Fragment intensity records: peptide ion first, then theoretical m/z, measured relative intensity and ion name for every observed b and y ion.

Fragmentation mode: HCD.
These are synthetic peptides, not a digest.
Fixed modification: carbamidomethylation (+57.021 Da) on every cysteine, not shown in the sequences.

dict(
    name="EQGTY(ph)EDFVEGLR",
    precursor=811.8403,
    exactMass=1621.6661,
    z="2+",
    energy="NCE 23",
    mz_values=[175.119,258.108,345.224,416.178,474.267,573.336,654.779,683.290,835.431,964.473,1207.503,1365.572],
    intensity_values=[549,320,709,220,999,599,569,889,310,819,290,609],
    ann=["y1","b2","y3","b4","y4","y5","y10++","y11++","y7","y8","y9","y11"]
)

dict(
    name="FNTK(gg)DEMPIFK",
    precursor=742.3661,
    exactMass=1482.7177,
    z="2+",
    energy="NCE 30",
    mz_values=[147.113,262.119,294.181,363.166,407.265,504.318,561.287,605.304,611.810,635.359,668.832,720.331,764.401,849.374,879.428,980.414,1077.467,1121.566,1190.551,1222.614,1337.620],
    intensity_values=[320,440,739,100,90,999,150,40,699,260,150,50,260,60,949,170,40,390,80,350,50],
    ann=["y1","b2","y2","b3","y3","y4","y8++","b4","y9++","y5","y10++","b5","y6","b6","y7","b7","b8","y8","b9","y9","b10"]
)

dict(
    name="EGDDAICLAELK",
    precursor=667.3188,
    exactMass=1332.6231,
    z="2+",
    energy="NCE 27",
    mz_values=[147.113,187.071,260.197,302.098,389.239,417.125,423.741,460.277,488.162,573.361,601.246,733.391,761.277,846.475,917.512,945.398,1032.539,1074.441,1147.566,1204.588],
    intensity_values=[100,40,150,50,110,40,30,200,110,160,50,999,10,519,170,20,100,20,60,30],
    ann=["y1","b2","y2","b3","y3","b4","y7++","y4","b5","y5","b6","y6","b7","y7","y8","b9","y9","b10","y10","y11"]
)

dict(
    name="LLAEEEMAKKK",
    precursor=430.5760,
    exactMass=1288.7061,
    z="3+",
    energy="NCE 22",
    mz_values=[147.113,227.175,432.236,474.340,496.758,532.276,588.818,863.466],
    intensity_values=[30,140,30,10,50,999,260,20],
    ann=["y1","b2","y7++","y4","y8++","y9++","y10++","y7"]
)

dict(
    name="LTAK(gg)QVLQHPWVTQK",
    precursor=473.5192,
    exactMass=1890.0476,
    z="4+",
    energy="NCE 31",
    mz_values=[147.113,215.139,264.661,275.171,328.690,376.219,379.713,448.243,475.287,512.272,528.314,535.967,559.646,567.325,568.814,582.321,593.328,618.348,656.373,661.367,682.378,755.441,758.420,803.447,895.478,1023.537,1136.621],
    intensity_values=[220,360,50,60,70,230,480,270,140,120,70,150,180,40,589,40,230,549,140,150,270,80,999,120,240,40,40],
    ann=["y1","b2","b4++","y2","b5++","y3","y6++","y7++","y4","y8++","b4","y12+++","y13+++","b9++","y9++","b14+++","y14+++","y10++","b5","y5","y11++","b6","y6","y12++","y7","y8","y9"]
)

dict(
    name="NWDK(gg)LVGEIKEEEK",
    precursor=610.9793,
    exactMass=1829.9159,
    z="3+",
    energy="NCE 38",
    mz_values=[147.113,276.155,301.130,388.213,405.198,416.156,481.245,534.241,587.322,662.336,771.378,775.420,904.462,961.484,1060.552,1173.636],
    intensity_values=[460,310,160,110,160,70,290,490,90,729,80,370,100,999,539,250],
    ann=["y1","y2","b2","y6++","y3","b3","y8++","y4","y10++","y5","b5","y6","y7","y8","y9","y10"]
)